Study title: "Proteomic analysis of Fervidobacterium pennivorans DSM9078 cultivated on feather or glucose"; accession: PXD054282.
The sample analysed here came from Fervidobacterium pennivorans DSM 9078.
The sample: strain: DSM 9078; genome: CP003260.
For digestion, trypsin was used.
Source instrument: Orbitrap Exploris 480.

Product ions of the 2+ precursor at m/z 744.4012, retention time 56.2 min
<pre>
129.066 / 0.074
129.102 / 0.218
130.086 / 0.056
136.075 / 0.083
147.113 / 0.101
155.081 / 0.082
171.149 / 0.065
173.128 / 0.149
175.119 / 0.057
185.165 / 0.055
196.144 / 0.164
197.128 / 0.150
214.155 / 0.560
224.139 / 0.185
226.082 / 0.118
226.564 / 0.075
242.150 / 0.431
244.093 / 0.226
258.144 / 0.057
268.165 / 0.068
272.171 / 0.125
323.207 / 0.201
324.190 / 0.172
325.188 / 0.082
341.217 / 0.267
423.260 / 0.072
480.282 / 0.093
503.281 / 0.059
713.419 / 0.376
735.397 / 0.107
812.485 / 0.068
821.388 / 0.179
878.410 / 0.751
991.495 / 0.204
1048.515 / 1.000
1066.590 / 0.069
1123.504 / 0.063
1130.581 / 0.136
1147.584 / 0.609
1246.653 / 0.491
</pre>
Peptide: QIVVGLGGSANGYPR (prob. 99%)
PTMs: none | Elemental formula: C65H106N20O20 | Calculated mass: 1486.7892 Da | Bond coverage: 8 of 14 | Protein: Formate--tetrahydrofolate ligase (fhs, H9UD42) | Residues: 178-192 | Protein's organism: Fervidobacterium pennivorans | Precursor neutral mass: 1486.788 Da
Assignments:
  136.075 immonium Y
  175.119 y1
  214.155 a2
  224.139 b2-H2O
  242.150 b2
  272.171 y2
  323.207 b3-H2O
  324.190 b3-NH3
  341.217 b3
  423.260 b4-NH3
  480.282 b5-NH3
  735.397 parent-H2O²⁺
  821.388 y8
  878.410 y9
  991.495 y10
  1048.515 y11
  1147.584 y12
  1246.653 y13